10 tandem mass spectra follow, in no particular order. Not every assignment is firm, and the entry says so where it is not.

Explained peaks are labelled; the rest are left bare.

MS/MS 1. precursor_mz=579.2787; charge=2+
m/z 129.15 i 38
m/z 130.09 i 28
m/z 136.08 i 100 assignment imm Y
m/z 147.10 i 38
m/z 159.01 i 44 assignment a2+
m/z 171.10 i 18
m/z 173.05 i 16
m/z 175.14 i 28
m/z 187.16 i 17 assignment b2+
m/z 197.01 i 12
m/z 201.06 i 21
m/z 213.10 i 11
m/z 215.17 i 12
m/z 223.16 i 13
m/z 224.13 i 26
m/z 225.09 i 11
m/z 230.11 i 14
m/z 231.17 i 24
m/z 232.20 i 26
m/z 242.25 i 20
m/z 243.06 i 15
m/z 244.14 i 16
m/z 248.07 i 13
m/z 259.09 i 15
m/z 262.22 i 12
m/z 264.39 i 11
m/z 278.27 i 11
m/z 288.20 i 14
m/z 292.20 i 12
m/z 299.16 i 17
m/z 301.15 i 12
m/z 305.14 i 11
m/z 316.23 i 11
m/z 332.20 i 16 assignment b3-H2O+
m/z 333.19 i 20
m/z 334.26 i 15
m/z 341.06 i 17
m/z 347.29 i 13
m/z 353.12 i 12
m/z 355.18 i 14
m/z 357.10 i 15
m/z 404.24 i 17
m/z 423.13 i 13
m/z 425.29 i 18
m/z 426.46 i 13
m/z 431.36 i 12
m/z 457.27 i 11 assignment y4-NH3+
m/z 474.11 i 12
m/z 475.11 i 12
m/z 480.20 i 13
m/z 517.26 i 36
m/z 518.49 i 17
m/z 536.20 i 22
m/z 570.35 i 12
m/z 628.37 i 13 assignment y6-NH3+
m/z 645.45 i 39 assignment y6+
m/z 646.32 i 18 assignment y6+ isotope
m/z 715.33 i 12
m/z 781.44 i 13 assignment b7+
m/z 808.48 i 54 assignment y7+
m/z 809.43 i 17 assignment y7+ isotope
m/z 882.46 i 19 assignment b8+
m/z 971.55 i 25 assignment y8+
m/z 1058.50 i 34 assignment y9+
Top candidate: VSYYGNPTSK[Acetyl]
Estimated probability: 99%
Theoretical neutral mass: 1156.5401 Da
Precursor neutral mass: 1156.543 Da
Stretches of unproven order: G5-P7, S9-K10

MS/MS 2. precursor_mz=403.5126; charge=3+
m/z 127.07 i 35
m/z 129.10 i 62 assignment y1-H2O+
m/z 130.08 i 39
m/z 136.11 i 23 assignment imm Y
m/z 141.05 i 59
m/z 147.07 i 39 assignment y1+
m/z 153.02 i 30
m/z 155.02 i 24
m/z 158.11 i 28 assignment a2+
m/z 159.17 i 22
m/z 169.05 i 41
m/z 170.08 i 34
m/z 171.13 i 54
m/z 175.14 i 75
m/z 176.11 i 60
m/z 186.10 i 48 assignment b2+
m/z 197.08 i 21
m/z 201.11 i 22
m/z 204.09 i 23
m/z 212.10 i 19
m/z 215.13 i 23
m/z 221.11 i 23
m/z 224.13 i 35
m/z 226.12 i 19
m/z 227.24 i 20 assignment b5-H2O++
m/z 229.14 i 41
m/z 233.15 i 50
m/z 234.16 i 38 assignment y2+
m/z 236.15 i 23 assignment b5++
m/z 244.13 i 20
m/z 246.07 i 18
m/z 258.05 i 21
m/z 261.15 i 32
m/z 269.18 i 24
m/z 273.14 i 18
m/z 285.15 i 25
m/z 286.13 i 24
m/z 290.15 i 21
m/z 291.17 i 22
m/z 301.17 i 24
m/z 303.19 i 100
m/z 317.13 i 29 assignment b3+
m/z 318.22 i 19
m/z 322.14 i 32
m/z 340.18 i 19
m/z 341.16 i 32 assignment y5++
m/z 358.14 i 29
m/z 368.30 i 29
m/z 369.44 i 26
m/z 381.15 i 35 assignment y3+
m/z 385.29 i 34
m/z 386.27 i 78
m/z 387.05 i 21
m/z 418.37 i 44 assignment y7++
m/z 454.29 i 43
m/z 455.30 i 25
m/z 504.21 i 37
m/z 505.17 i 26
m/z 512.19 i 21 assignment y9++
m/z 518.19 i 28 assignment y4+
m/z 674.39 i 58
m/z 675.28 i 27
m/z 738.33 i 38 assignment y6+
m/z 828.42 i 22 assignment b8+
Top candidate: ANMGPGYHM[Oxidation]SK
Estimated probability: 98%
Theoretical neutral mass: 1207.5114 Da
Precursor neutral mass: 1207.516 Da
Stretches of unproven order: A1-N2

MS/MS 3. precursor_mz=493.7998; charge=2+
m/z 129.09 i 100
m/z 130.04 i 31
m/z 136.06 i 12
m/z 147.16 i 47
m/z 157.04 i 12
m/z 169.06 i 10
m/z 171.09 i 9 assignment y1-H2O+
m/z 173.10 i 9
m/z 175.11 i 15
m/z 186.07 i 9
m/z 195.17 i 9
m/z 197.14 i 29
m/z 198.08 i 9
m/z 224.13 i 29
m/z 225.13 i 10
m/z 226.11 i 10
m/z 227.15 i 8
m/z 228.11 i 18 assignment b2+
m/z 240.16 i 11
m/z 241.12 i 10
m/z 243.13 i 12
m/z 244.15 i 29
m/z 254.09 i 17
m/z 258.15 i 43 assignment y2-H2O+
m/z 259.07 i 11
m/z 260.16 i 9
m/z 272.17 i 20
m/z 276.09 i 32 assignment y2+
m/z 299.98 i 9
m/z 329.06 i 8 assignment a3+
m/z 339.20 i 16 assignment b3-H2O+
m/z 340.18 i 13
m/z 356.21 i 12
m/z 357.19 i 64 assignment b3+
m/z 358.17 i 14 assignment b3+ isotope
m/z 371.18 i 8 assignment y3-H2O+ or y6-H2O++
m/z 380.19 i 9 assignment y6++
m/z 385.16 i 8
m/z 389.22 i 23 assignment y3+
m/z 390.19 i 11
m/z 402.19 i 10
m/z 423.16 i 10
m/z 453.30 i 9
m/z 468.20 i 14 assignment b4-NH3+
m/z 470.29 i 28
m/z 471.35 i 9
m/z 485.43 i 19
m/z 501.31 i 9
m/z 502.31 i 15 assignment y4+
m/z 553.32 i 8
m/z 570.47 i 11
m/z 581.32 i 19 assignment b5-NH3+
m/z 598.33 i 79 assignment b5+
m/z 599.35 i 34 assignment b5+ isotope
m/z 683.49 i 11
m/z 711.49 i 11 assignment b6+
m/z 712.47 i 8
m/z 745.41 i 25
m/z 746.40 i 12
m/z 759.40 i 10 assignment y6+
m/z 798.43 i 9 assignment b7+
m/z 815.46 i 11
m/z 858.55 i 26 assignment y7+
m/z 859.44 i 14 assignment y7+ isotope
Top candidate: KVEQLISK[Acetyl]
Estimated probability: 99%
Theoretical neutral mass: 985.5808 Da
Precursor neutral mass: 985.585 Da
Stretches of unproven order: none

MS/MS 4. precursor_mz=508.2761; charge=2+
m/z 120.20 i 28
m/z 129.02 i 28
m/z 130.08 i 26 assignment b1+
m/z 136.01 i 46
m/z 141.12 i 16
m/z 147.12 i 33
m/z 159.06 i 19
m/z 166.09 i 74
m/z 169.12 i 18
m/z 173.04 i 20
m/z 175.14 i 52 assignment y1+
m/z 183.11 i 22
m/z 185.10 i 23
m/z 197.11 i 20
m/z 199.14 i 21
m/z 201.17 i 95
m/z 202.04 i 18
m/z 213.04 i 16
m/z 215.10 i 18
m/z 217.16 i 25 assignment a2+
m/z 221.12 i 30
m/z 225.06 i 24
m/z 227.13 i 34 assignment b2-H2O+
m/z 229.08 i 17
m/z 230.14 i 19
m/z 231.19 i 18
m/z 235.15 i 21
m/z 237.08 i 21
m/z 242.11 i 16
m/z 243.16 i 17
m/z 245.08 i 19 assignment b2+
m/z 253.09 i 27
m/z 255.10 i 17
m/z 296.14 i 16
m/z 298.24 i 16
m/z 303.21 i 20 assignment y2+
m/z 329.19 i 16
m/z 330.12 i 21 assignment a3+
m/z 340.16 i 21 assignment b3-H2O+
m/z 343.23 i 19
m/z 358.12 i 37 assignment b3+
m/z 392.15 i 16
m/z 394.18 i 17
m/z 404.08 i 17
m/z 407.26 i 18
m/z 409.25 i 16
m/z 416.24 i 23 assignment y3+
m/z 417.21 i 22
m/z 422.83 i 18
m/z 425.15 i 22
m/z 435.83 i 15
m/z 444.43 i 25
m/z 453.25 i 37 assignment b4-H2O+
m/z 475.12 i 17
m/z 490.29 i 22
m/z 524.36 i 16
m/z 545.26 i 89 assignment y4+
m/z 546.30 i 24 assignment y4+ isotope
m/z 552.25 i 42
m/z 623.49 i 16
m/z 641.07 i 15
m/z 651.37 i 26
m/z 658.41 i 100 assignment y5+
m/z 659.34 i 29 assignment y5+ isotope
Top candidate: [Acetyl]-SDLIELQR
Estimated probability: 99%
Theoretical neutral mass: 1014.5346 Da
Precursor neutral mass: 1014.538 Da
Stretches of unproven order: none

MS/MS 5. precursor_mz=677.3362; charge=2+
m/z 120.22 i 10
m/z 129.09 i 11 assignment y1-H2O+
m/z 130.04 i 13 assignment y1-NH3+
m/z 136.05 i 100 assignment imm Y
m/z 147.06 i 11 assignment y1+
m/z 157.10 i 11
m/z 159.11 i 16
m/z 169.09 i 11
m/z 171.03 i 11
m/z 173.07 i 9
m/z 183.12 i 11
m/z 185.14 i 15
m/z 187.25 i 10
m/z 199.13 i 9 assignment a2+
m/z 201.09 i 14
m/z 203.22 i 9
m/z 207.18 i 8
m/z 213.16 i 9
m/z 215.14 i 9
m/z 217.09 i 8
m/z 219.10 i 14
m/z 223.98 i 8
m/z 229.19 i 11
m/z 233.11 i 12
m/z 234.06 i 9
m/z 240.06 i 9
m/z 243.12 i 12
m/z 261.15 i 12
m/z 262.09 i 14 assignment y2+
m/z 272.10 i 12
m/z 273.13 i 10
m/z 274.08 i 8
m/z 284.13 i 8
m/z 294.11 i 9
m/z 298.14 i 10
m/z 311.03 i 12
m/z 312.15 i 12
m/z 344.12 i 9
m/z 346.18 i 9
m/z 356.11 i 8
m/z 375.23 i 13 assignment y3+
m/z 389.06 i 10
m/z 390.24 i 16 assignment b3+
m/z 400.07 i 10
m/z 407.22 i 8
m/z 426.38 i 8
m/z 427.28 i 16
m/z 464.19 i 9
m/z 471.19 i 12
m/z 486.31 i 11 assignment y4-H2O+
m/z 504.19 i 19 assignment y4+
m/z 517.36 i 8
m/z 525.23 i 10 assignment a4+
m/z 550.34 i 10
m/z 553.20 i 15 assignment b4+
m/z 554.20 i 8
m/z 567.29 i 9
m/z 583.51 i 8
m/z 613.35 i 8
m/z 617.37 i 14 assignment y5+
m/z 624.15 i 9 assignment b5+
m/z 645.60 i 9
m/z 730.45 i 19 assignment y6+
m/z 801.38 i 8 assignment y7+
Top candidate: [Ammonia-loss]-QDYYAILEIDK
Estimated probability: 99%
Theoretical neutral mass: 1352.6500 Da
Precursor neutral mass: 1352.658 Da
Stretches of unproven order: Q1-Y3

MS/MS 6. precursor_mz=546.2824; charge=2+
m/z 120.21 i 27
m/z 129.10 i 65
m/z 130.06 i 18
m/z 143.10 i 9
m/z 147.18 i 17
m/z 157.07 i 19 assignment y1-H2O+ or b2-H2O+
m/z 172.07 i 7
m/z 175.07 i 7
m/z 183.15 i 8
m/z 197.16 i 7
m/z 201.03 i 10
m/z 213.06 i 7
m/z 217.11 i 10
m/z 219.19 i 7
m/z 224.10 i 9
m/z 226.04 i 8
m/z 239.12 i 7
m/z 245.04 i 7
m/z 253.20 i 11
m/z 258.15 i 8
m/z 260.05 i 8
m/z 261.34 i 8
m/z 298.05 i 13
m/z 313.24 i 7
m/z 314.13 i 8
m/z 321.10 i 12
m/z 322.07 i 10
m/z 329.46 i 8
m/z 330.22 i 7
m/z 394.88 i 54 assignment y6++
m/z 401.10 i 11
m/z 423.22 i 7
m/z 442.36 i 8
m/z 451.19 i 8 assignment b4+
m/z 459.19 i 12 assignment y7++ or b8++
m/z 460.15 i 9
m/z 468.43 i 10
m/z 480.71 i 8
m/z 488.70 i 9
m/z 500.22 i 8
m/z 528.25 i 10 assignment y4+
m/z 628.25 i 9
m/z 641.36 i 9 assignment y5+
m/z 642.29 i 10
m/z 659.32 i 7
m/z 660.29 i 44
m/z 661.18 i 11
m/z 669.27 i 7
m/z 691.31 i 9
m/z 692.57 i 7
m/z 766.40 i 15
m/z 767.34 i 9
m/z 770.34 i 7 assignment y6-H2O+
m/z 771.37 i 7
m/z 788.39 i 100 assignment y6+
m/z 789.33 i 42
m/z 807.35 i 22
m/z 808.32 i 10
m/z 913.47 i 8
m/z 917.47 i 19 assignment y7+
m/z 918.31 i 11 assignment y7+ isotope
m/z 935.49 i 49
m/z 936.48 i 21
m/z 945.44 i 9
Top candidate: SSEM[Oxidation]LPKQR
Estimated probability: 99%
Theoretical neutral mass: 1090.5441 Da
Precursor neutral mass: 1090.550 Da
Stretches of unproven order: P6-R9

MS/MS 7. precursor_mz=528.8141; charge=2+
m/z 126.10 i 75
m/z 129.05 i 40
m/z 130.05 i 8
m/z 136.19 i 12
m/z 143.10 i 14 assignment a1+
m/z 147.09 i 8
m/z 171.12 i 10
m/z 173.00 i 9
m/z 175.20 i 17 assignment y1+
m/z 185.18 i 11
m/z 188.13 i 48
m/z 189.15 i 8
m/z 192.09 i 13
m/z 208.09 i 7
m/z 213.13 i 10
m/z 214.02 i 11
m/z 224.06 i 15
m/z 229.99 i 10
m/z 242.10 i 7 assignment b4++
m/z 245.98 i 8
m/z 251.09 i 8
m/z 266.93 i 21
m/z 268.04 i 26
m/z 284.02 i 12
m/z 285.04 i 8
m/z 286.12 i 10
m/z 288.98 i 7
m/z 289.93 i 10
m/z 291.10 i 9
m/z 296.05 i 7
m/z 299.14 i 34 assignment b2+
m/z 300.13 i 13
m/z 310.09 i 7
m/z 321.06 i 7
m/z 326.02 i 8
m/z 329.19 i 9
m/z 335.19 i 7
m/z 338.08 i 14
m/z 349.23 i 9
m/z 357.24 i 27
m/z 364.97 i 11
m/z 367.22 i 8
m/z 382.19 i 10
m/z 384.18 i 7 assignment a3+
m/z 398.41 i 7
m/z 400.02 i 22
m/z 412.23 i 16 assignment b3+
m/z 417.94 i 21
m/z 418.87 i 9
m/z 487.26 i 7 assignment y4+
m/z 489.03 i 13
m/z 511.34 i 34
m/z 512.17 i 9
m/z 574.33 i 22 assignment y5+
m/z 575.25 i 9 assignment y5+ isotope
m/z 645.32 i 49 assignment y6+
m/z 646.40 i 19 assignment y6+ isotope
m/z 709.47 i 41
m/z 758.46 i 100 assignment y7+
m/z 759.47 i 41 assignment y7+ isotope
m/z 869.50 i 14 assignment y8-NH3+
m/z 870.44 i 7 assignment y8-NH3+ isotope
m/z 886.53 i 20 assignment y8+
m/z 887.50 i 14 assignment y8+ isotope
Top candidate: K[Acetyl]QLASK[Acetyl]AAR
Estimated probability: 85%
Also possible: [Acetyl]-KQLASK[Acetyl]AAR (10%)
The site of the modification is ambiguous.
Theoretical neutral mass: 1055.6087 Da
Precursor neutral mass: 1055.614 Da
Stretches of unproven order: K6-A8

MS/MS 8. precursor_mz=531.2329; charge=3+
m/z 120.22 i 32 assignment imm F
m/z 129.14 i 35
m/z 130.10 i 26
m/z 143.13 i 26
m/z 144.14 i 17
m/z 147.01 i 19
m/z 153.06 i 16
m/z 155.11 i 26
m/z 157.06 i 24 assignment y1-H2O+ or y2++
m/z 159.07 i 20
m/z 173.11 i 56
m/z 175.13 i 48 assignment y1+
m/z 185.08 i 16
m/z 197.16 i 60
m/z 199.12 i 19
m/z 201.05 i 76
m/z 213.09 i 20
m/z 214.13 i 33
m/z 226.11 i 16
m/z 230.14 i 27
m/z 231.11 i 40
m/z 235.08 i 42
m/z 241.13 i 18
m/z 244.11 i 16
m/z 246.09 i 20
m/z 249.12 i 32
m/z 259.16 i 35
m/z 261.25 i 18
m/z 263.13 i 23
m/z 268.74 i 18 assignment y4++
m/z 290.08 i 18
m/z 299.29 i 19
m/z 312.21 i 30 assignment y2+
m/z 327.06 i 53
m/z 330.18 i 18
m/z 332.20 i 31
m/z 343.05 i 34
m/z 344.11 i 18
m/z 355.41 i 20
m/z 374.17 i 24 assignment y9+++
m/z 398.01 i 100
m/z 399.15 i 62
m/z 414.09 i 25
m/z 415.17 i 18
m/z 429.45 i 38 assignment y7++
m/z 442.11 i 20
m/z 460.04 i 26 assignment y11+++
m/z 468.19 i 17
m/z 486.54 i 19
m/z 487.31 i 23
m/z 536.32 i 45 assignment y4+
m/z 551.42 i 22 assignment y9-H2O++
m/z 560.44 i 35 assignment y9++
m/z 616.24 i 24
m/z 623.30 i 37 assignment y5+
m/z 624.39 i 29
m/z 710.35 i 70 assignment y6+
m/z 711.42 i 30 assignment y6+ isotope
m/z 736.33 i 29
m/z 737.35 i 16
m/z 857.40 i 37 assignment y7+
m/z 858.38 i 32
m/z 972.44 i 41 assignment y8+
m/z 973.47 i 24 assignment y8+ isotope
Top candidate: [Acetyl]-TAEEFDFSSHSHR
Estimated probability: 99%
Theoretical neutral mass: 1590.6699 Da
Precursor neutral mass: 1590.677 Da
Stretches of unproven order: T1-A2, H10-S11

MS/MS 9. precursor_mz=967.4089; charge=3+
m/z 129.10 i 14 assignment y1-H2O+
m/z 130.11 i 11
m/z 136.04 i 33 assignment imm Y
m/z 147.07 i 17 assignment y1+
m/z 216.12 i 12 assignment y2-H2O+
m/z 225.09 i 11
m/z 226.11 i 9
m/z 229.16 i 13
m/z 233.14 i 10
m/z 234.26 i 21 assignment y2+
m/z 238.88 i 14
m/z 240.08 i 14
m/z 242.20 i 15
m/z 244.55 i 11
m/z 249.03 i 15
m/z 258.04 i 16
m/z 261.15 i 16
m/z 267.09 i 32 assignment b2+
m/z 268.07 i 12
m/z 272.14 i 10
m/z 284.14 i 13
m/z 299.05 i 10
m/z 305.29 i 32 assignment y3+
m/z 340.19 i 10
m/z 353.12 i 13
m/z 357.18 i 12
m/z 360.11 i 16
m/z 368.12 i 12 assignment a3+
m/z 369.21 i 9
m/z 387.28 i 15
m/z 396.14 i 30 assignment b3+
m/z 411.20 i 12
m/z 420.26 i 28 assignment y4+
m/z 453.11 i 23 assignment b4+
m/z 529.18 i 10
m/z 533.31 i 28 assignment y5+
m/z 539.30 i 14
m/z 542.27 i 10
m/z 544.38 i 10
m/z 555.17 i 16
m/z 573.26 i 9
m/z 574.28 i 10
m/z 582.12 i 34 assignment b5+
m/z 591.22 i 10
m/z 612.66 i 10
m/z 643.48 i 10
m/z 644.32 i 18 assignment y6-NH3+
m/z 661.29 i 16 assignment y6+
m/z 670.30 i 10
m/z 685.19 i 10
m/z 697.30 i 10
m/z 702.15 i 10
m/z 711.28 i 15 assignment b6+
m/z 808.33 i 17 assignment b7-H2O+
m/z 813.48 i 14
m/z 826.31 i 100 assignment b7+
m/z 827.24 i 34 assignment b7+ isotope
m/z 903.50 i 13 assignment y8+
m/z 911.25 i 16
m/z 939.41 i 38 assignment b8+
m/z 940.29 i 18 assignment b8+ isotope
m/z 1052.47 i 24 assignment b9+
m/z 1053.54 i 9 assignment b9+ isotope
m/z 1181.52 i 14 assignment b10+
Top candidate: [Acetyl]-SHEGEEDLLEYS[Phospho]DNEQEIQIDASK
Estimated probability: 65%
Also possible: [Acetyl]-SHEGEEDLLEY[Phospho]SDNEQEIQIDASK (35%)
The site of the modification is ambiguous.
Precursor neutral mass: 2899.205 Da

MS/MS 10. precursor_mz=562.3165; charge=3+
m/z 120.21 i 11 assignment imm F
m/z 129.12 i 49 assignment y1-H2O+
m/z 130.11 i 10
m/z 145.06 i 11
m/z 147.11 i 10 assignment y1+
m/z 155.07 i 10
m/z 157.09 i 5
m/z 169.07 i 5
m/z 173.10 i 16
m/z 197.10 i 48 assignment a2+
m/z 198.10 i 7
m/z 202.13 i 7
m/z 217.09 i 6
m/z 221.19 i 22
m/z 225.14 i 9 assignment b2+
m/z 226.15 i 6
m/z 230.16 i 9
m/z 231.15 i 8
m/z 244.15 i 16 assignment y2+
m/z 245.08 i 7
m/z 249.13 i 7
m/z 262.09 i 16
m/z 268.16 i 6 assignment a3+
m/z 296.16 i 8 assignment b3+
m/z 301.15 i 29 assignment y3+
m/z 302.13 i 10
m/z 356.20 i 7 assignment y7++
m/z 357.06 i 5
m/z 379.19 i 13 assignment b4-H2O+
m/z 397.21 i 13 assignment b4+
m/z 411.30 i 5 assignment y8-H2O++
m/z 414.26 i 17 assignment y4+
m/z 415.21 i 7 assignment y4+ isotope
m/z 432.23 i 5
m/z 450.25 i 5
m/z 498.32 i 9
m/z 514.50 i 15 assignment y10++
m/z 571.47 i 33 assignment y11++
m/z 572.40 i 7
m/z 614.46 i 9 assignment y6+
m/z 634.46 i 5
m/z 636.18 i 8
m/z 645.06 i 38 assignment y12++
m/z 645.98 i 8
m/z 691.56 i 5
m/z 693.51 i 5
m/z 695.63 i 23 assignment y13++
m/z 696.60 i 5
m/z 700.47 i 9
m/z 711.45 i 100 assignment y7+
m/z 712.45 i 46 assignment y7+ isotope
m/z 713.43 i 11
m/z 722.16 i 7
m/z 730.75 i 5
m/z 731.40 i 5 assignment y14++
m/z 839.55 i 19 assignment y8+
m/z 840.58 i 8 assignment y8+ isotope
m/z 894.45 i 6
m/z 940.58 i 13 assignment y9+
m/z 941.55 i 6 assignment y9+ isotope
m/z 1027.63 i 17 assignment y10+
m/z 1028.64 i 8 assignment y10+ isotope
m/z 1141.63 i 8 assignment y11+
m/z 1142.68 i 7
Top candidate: [Dehydrated]-EIATFNSTKPTVLGPK
Estimated probability: 99%
Theoretical neutral mass: 1683.9196 Da
Precursor neutral mass: 1683.928 Da
Stretches of unproven order: E1-I2, T11-V12

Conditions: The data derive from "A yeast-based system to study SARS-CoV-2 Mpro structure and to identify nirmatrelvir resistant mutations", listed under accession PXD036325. Species listed for the study: Saccharomyces cerevisiae and Caenorhabditis elegans. The study builds a yeast system in which growth reports SARS-CoV-2 main protease (Mpro) activity and uses it to find nirmatrelvir-resistant Mpro mutants. The proteomics part compares whole-cell proteomes of yeast expressing active Mpro against yeast expressing the catalytically inactive C145A mutant, with three independent cultures each. Acquisition was done on Orbitrap Fusion Lumos. Fragments were measured at unit resolution, so match them within 0.5 m/z.